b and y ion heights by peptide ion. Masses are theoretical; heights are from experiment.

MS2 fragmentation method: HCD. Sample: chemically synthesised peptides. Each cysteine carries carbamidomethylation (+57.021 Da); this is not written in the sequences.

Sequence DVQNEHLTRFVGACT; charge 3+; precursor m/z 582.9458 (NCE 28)
```text
120.066(470) = y1,
215.103(200) = b2,
280.096(190) = y2,
343.161(40) = b3,
408.155(20) = y4,
457.204(10) = b4,
547.273(260) = b9(2+),
581.295(20) = y10(2+),
586.247(20) = b5,
620.807(140) = b10(2+),
645.817(10) = y11(2+),
670.341(180) = b11(2+),
698.852(500) = b12(2+),
702.838(70) = y12(2+),
723.306(30) = b6,
734.371(999) = b13(2+),
766.867(240) = y13(2+),
814.386(360) = b14(2+),
836.390(30) = b7,
911.440(20) = y8,
937.437(20) = b8,
1024.524(20) = y9
```

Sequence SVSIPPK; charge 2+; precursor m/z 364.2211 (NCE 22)
```text
147.113(40) = y1,
187.108(370) = b2,
244.166(40) = y2,
274.140(50) = b3,
320.705(20) = y6(2+),
341.218(999) = y3,
454.302(50) = y4,
541.334(979) = y5,
640.403(20) = y6
```

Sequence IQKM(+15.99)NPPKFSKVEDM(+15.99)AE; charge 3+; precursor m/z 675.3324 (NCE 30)
```text
148.060(583) = y1,
219.098(361) = y2,
242.150(833) = b2,
364.692(28) = b6(2+),
366.133(222) = y3,
370.245(55) = b3,
477.266(55) = b8(2+),
481.160(55) = y4,
517.280(83) = b4,
550.800(55) = b9(2+),
594.316(28) = b10(2+),
610.202(55) = y5,
631.323(222) = b5,
648.811(55) = y11(2+),
658.363(55) = b11(2+),
697.337(361) = y12(2+),
707.897(83) = b12(2+),
728.376(55) = b6,
772.419(139) = b13(2+),
829.932(166) = b14(2+),
891.924(999) = y15(2+),
903.450(83) = b15(2+),
938.968(83) = b16(2+),
955.953(166) = y16(2+),
1071.466(139) = y9,
1296.614(83) = y11,
1393.667(83) = y12
```

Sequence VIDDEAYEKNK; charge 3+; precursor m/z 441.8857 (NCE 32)
```text
147.113(180) = y1,
213.160(280) = b2,
261.156(559) = y2,
341.182(110) = y5(2+),
376.701(150) = y6(2+),
389.251(519) = y3,
441.222(210) = y7(2+),
443.214(30) = b4,
498.735(310) = y8(2+),
518.293(559) = y4,
556.249(839) = y9(2+),
589.272(30) = b10(2+),
612.791(270) = y10(2+),
681.357(999) = y5,
752.394(929) = y6,
881.436(380) = y7,
996.463(290) = y8,
1111.490(350) = y9
```

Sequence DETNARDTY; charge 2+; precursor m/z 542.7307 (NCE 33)
```text
182.081(290) = y1,
245.077(460) = b2,
283.129(60) = y2,
346.124(50) = b3,
554.257(190) = y4,
625.294(340) = y5,
687.306(80) = b6,
739.337(539) = y6,
802.333(70) = b7,
840.385(999) = y7,
903.380(120) = b8,
969.427(40) = y8
```

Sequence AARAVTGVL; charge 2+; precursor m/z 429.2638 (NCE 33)
```text
132.102(450) = y1,
231.170(30) = y2,
299.183(40) = b3,
314.182(20) = b7(2+),
370.220(20) = b4,
469.288(50) = b5,
570.336(50) = b6,
627.357(999) = b7,
726.426(320) = b8
```

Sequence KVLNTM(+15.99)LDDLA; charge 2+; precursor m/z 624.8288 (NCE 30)
```text
203.139(160) = y2,
228.171(60) = b2,
341.255(150) = b3,
352.194(60) = b6(2+),
408.736(20) = b7(2+),
455.298(50) = b4,
466.250(40) = b8(2+),
523.763(110) = b9(2+),
556.345(50) = b5,
703.381(180) = b6,
816.465(80) = b7,
931.492(110) = b8,
1046.519(999) = b9,
1159.603(30) = b10
```

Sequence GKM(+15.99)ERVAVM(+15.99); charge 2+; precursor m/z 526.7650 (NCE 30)
```text
166.053(999) = y1,
186.124(549) = b2,
265.122(360) = y2,
336.159(70) = y3,
359.189(30) = b6(2+),
394.708(300) = b7(2+),
435.227(80) = y4,
444.242(609) = b8(2+),
498.254(80) = y8(2+),
591.328(80) = y5,
618.303(40) = b5,
717.371(130) = b6,
720.371(220) = y6,
788.408(360) = b7,
867.406(599) = y7,
887.477(559) = b8
```